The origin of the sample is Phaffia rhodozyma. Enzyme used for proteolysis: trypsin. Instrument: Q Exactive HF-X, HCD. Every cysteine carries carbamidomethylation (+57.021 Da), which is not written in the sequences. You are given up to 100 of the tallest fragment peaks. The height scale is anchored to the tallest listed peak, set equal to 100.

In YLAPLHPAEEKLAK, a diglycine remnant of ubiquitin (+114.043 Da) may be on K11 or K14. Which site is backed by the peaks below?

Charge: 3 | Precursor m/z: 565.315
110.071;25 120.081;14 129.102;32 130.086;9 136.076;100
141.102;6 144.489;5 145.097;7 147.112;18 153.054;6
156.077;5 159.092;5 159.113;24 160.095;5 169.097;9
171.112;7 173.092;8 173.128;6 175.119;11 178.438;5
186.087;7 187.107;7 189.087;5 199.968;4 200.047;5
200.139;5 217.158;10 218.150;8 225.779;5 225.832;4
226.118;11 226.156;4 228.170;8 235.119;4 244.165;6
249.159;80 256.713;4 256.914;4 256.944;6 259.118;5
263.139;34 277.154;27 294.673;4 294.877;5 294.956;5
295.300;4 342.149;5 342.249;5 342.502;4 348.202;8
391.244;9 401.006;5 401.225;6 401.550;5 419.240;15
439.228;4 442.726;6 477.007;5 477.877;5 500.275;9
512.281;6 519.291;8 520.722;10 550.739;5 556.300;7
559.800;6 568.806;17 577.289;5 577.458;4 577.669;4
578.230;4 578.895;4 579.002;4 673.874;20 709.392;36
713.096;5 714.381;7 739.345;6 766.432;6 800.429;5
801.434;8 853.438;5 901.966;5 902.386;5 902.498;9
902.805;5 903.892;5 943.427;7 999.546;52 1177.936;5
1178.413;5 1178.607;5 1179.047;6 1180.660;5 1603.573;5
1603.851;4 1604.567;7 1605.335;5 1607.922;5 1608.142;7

K11 bears the modification, and the peptide is YLAPLHPAEEK[+114.0429]LAK. When tested against y1+ at 147.112 and y2+ at 218.150, the placement at K11 holds and the placement at K14 does not.

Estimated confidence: 0.99
What each peak is: 136.076 -> immonium Y, 249.159 -> a2+, 999.546 -> y8+, 709.392 -> y12++, 129.102 -> y1-H2O+, 277.154 -> b2+, 110.071 -> immonium H, 673.874 -> y11++, 147.112 -> y1+, 568.806 -> y9++, 419.240 -> internal-APLH, 902.498 -> y7+, 169.097 -> internal-AP, 500.275 -> y8++, 130.086 -> y1-NH3+, 218.150 -> y2+, 348.202 -> internal-PLH, 141.102 -> internal-AP-CO, 559.800 -> y9-H2O++, 200.139 -> y2-H2O+, 235.119 -> internal-HP